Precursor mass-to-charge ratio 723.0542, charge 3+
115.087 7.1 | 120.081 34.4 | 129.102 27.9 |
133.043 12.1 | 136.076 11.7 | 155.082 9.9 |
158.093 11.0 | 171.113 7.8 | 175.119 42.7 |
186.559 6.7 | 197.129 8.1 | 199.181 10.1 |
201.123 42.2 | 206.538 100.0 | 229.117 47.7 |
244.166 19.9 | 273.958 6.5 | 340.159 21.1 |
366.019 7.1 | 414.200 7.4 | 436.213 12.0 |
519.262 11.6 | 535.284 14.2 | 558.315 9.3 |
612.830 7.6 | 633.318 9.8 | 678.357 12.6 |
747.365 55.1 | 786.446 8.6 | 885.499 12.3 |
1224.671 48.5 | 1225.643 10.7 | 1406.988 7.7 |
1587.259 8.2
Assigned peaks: y2 = 244.166; y5 = 558.315; y7 = 786.446; y8 = 885.499; y12 = 1224.671; y12++ = 612.830; b2 = 229.117; b5 = 633.318; b6 = 747.365; y1-H2O = 129.102; b7-NH3++ = 414.200; a2 = 201.123; internal PG = 155.082; internal PV = 197.129; internal PGGQ = 340.159; imm F = 120.081
Top hit: VEFEKNPVPGGQVEVSLNPK
Chance of being right: 0.90
Modifications: none; Chemical formula: C97H155N25O31; Mass error: +4.0 ppm; Intensity explained: 55%; Organism: Pyrococcus furiosus; Observed mass: 2166.141 Da; Order not shown by the fragments: V1-E2, F3-K5, P7-V8, P9-Q12, E14-V15, S16-N18, P19-K20

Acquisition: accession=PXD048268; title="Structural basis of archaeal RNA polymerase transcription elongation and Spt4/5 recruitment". Material from Pyrococcus furiosus was analysed. His-tag pulldown on MagneHis beads from lysed cells, acetone precipitation, SDS-PAGE with 23 gel slices, in-gel trypsin digestion, C18 nanoLC, Q Exactive HF DDA Top30; Mascot-merged results per lane. Enzyme: trypsin. The spectra were recorded on Q Exactive HF.